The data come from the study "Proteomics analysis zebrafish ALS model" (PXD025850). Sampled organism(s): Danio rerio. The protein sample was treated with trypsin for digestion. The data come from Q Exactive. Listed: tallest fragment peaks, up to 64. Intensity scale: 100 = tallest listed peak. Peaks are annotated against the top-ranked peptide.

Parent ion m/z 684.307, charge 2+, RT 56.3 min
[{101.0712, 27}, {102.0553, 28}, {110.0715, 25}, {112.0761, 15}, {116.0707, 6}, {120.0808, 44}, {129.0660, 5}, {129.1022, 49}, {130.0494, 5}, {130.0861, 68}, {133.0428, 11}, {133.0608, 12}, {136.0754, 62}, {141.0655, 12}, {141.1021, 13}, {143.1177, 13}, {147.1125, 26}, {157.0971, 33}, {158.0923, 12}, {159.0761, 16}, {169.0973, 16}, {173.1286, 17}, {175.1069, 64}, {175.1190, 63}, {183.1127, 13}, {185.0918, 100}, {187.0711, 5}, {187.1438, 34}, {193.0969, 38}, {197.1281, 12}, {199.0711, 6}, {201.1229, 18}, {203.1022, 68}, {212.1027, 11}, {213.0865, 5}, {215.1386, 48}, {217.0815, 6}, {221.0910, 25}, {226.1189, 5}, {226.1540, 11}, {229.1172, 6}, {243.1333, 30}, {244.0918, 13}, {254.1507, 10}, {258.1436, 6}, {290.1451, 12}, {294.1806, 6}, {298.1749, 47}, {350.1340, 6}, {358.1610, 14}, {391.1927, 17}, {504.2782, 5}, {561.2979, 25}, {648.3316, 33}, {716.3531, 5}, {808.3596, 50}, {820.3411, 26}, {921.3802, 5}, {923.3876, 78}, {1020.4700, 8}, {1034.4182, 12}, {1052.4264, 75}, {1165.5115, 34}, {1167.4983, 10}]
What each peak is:
  185.0918 b2-H2O
  923.3876 y8
  1052.4264 y9
  203.1022 b2
  175.1069 a2
  175.1190 y1
  808.3596 y7
  215.1386 internal-TL
  298.1749 b3-H2O
  187.1438 internal-TL-CO
  1165.5115 y10
  648.3316 y6
  243.1333 internal-LE
  102.0553 imm E
  561.2979 y5
  391.1927 y3
  358.1610 internal-LED
  197.1281 internal-TL-H2O
  158.0923 y1-NH3
  1034.4182 y9-H2O
  290.1451 y2
  133.0428 imm C(cam)
  217.0815 internal-TD
  258.1436 internal-SGL
  199.0711 internal-TD-H2O
  504.2782 y4
Possible peptides:
* TTLEDC(cam)SGLTDR: 99%
Calculated mass: 1366.6035 Da
Organism: Danio rerio